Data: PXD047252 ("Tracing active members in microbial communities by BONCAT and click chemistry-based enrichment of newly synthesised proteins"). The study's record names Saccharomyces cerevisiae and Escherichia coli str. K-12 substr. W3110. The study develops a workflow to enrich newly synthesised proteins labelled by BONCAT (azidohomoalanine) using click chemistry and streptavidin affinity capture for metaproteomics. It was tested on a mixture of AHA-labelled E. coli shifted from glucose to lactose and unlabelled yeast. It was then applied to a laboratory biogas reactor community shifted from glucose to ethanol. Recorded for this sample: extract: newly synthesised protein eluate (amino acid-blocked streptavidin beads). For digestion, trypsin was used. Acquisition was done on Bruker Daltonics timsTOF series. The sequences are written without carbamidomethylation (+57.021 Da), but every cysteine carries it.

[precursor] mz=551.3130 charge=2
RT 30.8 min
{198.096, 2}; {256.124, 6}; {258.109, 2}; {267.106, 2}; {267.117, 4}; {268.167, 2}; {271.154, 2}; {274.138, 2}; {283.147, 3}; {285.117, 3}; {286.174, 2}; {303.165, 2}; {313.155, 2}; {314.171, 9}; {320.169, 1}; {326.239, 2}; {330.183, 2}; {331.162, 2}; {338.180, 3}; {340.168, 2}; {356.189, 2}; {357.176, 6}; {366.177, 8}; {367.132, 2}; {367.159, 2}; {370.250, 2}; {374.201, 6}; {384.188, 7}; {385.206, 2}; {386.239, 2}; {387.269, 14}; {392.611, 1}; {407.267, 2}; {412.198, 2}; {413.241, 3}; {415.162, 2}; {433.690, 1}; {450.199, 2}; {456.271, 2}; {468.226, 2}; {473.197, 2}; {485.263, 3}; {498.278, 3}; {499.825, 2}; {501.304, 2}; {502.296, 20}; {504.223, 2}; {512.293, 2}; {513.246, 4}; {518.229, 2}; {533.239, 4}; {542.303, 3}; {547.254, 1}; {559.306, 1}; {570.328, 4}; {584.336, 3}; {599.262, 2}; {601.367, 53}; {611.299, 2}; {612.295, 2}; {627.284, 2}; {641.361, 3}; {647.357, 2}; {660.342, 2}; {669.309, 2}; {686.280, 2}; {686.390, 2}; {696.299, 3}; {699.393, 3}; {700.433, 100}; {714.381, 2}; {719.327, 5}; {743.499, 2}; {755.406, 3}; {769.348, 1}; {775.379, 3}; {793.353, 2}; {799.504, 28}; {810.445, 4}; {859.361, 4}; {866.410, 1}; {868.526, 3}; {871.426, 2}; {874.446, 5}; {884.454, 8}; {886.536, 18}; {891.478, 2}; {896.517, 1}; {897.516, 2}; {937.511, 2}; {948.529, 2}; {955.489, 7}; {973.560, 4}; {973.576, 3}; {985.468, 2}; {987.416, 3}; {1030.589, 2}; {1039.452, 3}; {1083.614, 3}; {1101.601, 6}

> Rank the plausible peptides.
AGSSVVVDVLR (0.99)

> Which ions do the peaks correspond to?
m/z 387.269: y3
m/z 502.296: y4
m/z 601.367: y5
m/z 700.433: y6
m/z 799.504: y7
m/z 886.536: y8
m/z 973.576: y9
m/z 1030.589: y10
m/z 370.250: y3-NH3
m/z 584.336: y5-NH3
m/z 868.526: y8-H2O
m/z 285.117: b4-H2O
m/z 384.188: b5-H2O
m/z 542.303: prec-H2O++
m/z 268.167: internal SVV-H2O
m/z 274.138: internal SSV
m/z 286.174: internal SVV
m/z 314.171: internal VVD
m/z 331.162: internal GSSV
m/z 413.241: internal VVVD
Likely co-fragmented peptide: FAENAYFIK (2+), giving y3 407.267, b5 533.239, y4 570.328, y5 641.361, b6 696.299, y6 755.406, y7 884.454, y8 955.489